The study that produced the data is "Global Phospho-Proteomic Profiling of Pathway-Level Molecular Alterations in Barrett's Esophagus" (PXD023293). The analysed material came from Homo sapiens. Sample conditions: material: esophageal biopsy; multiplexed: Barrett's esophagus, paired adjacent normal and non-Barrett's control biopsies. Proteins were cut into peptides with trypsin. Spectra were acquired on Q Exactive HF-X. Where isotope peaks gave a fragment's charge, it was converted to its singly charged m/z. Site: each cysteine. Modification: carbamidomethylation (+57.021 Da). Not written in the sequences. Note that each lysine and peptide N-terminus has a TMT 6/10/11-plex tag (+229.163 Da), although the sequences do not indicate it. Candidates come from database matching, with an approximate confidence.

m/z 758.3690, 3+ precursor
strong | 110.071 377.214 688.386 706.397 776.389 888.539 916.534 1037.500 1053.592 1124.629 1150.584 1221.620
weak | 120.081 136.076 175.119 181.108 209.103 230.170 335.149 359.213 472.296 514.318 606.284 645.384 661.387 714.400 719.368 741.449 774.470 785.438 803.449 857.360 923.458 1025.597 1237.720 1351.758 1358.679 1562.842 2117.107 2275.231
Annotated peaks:
- 175.119: y1
- 120.081: imm(F)
- 136.076: imm(Y)
- 335.149: y2
- 661.387: b4
- 514.318: b3
- 857.360: y6
- 230.170: tag ion
- 774.470: b5
What it could be:
- GNIFLTSYQYPFYDCR [high, 90%]
Monoisotopic mass: 2272.0826 Da | Precursor error: +1.1 ppm | Explained intensity: 14% | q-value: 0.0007 | Species: Homo sapiens